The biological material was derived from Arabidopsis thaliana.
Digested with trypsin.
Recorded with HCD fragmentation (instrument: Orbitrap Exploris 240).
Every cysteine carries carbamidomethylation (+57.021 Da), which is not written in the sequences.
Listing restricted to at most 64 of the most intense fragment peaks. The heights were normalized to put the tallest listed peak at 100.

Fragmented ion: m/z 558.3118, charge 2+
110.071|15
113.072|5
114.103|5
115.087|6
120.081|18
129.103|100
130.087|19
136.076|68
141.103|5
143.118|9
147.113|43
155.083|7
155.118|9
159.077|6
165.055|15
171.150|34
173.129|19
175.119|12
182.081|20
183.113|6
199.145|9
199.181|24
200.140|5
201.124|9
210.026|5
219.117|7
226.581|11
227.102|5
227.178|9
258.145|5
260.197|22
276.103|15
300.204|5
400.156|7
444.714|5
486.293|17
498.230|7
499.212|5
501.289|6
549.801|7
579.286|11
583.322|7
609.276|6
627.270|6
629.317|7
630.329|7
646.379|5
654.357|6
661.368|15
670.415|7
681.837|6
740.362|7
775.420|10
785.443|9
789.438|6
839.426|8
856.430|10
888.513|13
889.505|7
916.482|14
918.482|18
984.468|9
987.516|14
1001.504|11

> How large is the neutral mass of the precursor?
Mass (neutral) 1114.609 Da, computed as (m/z − 1.00728) × 2.

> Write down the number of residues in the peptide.
Number of residues: 10.

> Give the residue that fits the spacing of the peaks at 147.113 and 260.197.
The distance between the peaks is 113.084, which fits the residue mass of leucine or isoleucine (L/I), 113.084.

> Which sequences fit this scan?
1) KAMDIAPELK	secure, 99%

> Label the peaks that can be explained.
y1-H2O 129.103, y1-NH3 130.087, y1 147.113, b2-NH3 183.113, b2 200.140, y2 260.197, y4 486.293, precursor-NH3^2 549.801, b6 630.329, y6 670.415, y7 785.443, b8 856.430, y8 916.482, y9 987.516